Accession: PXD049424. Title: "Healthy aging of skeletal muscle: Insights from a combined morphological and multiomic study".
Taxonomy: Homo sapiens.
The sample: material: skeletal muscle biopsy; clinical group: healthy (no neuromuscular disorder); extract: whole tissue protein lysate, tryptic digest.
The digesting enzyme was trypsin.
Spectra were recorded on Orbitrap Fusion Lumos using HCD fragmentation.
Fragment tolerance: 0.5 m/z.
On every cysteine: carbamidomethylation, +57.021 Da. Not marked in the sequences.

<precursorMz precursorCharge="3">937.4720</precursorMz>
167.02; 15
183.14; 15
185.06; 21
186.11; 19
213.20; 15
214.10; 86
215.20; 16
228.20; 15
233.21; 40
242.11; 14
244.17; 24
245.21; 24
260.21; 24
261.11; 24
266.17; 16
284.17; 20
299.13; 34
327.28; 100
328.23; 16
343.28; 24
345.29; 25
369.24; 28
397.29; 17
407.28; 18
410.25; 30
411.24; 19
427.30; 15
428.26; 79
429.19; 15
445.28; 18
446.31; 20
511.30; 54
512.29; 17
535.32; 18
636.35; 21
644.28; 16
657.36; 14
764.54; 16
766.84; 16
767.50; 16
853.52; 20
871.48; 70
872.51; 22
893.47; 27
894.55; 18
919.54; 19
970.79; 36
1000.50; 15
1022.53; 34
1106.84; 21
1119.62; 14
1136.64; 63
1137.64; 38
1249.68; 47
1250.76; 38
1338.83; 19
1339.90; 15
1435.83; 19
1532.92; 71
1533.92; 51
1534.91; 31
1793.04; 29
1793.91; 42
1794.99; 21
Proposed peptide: [+27.9949]-GQLTTDQVFPYPSVLNEEQTQFLK, probability 85%
Monoisotopic mass: 2809.3810 Da
Error: +4.7 ppm
Share of listed intensity explained: 63%
Backbone bonds with an ion: 17 of 23
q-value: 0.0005
Observed mass: 2809.394 Da
Order taken from the database: G1-Q2, T5-D6, Q7-V8, P10-Y11, S13-V14, L23-K24
Annotation:
mz,ion
214.10,b2
260.21,y2
299.13,a3
327.28,b3
407.28,y3
410.25,b4-H2O
428.26,b4
429.19,b4 M+1
511.30,b5-H2O
535.32,y4
636.35,y5
644.28,b6
764.54,y6
766.84,y13++
853.52,b8-H2O
871.48,b8
872.51,b8 M+1
893.47,y7
894.55,y7 M+1
970.79,y16++
1000.50,b9-H2O
1022.53,y8
1119.62,y9-NH3
1136.64,y9
1137.64,y9 M+1
1249.68,y10
1250.76,y10 M+1
1435.83,y12
1532.92,y13
1533.92,y13 M+1
1793.04,y15